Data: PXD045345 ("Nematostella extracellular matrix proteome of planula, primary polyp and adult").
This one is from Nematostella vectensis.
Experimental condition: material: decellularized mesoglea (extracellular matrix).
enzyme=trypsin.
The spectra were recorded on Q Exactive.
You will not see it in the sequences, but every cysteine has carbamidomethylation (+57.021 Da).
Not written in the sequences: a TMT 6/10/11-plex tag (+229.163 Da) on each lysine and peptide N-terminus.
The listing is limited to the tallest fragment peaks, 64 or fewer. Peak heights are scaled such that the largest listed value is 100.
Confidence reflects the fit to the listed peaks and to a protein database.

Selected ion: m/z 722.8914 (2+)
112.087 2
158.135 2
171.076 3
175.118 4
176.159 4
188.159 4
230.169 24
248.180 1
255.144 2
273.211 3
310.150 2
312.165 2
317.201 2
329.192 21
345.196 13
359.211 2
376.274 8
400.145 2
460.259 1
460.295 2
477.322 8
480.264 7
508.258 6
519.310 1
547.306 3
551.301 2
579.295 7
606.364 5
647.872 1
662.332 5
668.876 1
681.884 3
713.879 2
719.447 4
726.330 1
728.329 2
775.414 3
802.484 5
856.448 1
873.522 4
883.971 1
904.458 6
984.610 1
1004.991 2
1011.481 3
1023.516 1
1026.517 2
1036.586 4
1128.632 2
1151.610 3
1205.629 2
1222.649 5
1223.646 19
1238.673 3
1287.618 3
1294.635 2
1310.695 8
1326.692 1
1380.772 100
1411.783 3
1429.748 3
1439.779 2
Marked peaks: y1 +K = 376.274; y2 +T = 477.322; y3 +E = 606.364; y4 +L = 719.447; b1 +D = 345.196; b2 +Y = 508.258; b3 +A = 579.295; b4 +M(+15.99) = 726.330; y2-NH3 = 460.295; y5-CH4SO = 802.484; y6-CH4SO = 873.522; y6-H2O++ = 460.259; y7-CH4SO = 1036.586; b4-CH4SO = 662.332; b5-CH4SO = 775.414; b6-CH4SO = 904.458; a1 = 317.201; a2 = 480.264; a3 = 551.301; precursor-H2O++ = 713.879; tag ion = 230.169
Rank 1: DYAM(+15.99)LETK, very strong
Chemical formula: C58[13C]8H107N11[15N]2O20S
Monoisotopic mass: 1443.7685 Da
Intensity explained: 34%
Bond coverage: 7 of 7
Protein: Integrin alpha-2 domain-containing protein (NEMVEDRAFT_v1g238305, A7RHH6)
Location: 635-642
Observed mass: 1443.768 Da
Order not shown by the fragments: none